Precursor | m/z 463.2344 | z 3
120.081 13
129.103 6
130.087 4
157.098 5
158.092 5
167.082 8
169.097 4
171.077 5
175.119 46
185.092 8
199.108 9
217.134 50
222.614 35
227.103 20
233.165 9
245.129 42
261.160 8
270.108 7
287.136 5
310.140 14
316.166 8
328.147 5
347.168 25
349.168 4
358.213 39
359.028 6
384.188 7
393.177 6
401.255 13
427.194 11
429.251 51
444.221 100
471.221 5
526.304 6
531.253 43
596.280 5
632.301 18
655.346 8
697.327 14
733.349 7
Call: PFLAPETTSPGDR - 99%
Precursor error: +2.5 ppm
Bond coverage: 10 of 12
Source protein: Pleckstrin homology domain-containing family O member 2 (PLEKHO2, Q8TD55)
Location: 209-221
Protein's organism: Homo sapiens
Residues the ladder does not order: P1-F2, G11-D12
Labelled peaks:
175.119  y(1)
347.168  y(3)
444.221  y(4)
222.614  y(4)^2
531.253  y(5)
632.301  y(6)
733.349  y(7)
245.129  b(2)
358.213  b(3)
429.251  b(4)
526.304  b(5)
655.346  b(6)
158.092  y(1)-NH3
427.194  y(4)-NH3
471.221  y(9)-H2O^2
217.134  a(2)
401.255  a(4)
157.098  int. SP-CO
167.082  int. SP-H2O
169.097  int. AP
185.092  int. SP
199.108  int. PE-CO
227.103  int. PE
233.165  int. FL-CO
261.160  int. FL
270.108  int. PGD
120.081  immonium F

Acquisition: Sampled organism(s): Homo sapiens. Protease used: trypsin. Spectra were acquired by HCD fragmentation.